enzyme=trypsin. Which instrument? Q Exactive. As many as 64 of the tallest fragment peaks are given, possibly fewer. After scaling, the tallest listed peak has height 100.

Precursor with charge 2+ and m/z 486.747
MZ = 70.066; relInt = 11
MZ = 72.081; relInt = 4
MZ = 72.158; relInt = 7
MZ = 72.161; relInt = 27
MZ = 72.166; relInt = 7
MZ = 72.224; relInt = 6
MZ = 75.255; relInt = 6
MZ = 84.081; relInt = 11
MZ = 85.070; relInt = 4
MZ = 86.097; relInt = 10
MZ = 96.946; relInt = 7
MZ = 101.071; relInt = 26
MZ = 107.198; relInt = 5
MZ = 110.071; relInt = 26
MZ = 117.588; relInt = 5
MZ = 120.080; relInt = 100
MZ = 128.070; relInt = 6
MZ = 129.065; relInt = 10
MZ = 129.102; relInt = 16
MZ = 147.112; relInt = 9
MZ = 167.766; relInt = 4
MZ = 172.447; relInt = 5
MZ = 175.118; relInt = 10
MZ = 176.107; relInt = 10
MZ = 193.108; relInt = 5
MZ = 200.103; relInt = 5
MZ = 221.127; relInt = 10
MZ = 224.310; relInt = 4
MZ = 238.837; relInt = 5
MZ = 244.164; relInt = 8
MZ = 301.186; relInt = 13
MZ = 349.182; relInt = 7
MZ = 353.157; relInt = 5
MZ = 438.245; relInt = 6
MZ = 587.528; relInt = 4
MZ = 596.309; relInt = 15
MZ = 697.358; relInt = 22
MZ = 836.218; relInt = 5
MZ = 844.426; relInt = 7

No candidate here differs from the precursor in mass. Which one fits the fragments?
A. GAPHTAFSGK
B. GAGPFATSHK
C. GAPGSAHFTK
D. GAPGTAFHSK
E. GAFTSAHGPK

The answer is E. b and y ions with a match: 3 for A, 3 for B, 3 for C, 3 for D and 9 for E.

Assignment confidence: 99%
Fragment ions:
147.112  y1 +K
244.164  y2 +P
301.186  y3 +G
438.245  y4 +H
596.309  y6 +SA
697.358  y7 +T
349.182  y7^2
844.426  y8 +F
129.065  b2 +GA
129.102  y1-H2O
101.071  a2
353.157  internal-SAHG
70.066  imm P
84.081  imm K-NH3
110.071  imm H
120.080  imm F